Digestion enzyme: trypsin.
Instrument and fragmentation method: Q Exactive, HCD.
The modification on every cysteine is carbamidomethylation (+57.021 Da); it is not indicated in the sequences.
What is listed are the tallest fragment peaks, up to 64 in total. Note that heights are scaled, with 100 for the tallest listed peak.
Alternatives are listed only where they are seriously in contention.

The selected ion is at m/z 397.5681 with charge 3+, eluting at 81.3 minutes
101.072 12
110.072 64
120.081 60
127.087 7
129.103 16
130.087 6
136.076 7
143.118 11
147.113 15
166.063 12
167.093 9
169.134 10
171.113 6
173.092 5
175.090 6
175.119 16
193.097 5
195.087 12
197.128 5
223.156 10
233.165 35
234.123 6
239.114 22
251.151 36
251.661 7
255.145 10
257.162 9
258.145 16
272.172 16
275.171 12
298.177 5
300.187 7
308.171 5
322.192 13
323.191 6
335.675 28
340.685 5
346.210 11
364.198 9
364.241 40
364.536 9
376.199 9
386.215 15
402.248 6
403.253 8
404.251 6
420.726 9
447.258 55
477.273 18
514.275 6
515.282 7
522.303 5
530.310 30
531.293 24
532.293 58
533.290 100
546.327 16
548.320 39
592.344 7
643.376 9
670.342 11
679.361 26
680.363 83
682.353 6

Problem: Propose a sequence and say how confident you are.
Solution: IHLPSPVTAQK, probability 99%

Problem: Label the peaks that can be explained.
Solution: 110.072 imm(H), 447.258 y(4), 548.320 b(5), 251.151 b(2), 530.310 b(5)-H2O, 546.327 y(5), 258.145 y(2)-NH3, 129.103 y(1)-H2O, 147.113 y(1), 322.192 y(6)²⁺, 275.171 y(2), 101.072 imm(Q), 346.210 y(3), 223.156 a(2), 643.376 y(6), 257.162 y(2)-H2O, 130.087 y(1)-NH3, 323.191 b(6)²⁺, 298.177 internal LPS